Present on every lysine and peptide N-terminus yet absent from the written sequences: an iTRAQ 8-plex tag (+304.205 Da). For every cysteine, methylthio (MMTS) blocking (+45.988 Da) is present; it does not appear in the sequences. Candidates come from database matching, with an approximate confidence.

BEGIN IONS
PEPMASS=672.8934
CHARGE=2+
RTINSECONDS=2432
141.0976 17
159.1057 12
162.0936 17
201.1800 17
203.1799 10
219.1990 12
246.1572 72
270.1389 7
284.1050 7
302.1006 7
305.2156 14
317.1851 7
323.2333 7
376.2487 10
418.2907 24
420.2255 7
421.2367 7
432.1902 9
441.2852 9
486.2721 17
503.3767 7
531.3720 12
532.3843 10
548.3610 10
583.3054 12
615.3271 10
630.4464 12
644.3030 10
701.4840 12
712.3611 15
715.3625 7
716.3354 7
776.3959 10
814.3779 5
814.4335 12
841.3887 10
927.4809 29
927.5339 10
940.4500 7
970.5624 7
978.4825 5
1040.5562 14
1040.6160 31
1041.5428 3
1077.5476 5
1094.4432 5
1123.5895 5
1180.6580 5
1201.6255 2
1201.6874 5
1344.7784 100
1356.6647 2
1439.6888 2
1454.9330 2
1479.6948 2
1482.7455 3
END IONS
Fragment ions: y2 = 246.1572 | y6 = 644.3030 | y9 = 927.4809 | b1 = 418.2907 | b2 = 531.3720 | b3 = 630.4464 | b4 = 701.4840 | a2 = 503.3767 | p = 1344.7784
Peptide: LIVAPDADAR (99%)
PTMs: only the fixed ones
Molecular formula: C52[13C]7H101N16[15N]O18
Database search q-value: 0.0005
Protein match: Zinc transporter 7 (SLC30A7, Q8NEW0)
Location: 340-349

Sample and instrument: Species of origin: Homo sapiens. Cell lysate proteins digested and fractionated (apparently cation exchange, CEX fractions); 85 min LC gradient on a TripleTOF 5600. Recorded for this sample: strain: Calu-3; material: cells. Protease: trypsin. Spectra from TripleTOF 5600.